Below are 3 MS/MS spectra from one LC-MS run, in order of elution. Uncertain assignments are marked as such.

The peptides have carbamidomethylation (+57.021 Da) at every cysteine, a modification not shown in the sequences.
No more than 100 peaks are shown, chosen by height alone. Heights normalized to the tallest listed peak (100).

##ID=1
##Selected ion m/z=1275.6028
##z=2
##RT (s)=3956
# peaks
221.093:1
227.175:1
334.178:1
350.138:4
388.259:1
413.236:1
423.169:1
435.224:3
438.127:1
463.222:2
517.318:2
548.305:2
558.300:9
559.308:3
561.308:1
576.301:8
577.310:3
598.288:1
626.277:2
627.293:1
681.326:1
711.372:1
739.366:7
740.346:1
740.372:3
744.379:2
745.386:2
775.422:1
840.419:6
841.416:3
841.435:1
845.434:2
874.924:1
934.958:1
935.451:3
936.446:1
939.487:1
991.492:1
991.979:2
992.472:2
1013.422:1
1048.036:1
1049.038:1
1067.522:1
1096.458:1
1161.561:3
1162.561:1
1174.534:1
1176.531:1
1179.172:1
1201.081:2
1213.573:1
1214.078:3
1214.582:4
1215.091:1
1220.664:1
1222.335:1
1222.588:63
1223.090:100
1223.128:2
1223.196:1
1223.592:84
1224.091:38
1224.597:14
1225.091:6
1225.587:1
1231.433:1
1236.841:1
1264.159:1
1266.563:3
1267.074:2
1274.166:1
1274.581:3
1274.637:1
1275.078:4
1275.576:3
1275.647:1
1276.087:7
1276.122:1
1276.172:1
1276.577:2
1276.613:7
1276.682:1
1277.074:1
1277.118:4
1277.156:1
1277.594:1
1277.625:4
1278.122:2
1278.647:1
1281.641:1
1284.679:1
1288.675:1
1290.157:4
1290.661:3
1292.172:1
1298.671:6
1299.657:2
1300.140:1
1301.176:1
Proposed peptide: not identified

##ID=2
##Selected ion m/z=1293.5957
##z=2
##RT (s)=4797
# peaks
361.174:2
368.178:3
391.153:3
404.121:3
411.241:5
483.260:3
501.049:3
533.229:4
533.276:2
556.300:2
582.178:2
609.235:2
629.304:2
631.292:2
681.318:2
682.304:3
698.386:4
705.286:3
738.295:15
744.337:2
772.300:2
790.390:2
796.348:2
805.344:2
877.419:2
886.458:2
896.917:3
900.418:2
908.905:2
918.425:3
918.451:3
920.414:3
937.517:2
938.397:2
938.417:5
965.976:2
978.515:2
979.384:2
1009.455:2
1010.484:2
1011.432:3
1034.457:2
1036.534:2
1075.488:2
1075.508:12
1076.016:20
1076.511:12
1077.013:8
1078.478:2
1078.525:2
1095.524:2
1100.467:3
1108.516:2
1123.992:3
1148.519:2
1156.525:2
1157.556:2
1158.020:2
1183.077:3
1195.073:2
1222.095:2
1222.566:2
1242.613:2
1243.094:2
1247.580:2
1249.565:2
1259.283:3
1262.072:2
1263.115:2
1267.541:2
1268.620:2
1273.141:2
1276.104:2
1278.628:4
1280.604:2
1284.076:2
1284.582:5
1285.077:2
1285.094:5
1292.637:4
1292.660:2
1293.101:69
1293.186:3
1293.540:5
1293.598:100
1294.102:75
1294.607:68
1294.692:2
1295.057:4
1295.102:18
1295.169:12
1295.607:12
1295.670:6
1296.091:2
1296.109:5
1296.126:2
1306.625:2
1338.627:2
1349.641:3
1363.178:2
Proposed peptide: unidentified

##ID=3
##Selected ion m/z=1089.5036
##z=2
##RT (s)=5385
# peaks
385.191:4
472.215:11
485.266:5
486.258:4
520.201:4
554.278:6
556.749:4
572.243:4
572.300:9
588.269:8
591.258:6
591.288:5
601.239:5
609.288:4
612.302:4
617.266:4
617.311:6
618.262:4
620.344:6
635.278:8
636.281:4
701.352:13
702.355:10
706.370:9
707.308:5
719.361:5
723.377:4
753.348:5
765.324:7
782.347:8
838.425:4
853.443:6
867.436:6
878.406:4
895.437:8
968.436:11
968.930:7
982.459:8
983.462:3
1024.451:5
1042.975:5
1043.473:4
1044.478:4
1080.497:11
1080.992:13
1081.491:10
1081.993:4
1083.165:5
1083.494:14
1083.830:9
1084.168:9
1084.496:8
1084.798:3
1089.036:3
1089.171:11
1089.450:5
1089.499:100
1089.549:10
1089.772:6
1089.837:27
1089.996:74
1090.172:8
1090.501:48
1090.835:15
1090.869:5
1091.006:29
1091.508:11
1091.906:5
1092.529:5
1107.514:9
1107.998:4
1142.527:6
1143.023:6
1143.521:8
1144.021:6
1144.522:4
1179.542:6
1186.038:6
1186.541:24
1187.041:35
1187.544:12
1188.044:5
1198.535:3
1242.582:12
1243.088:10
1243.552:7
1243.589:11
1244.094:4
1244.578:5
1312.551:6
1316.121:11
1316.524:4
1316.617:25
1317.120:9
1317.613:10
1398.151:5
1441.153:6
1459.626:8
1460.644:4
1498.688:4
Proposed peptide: no peptide assigned

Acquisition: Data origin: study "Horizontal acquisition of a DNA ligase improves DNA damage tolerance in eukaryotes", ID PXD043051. The sample originates from Adineta vaga. Peptides were generated by digestion with trypsin. The peptides were measured on timsTOF Pro.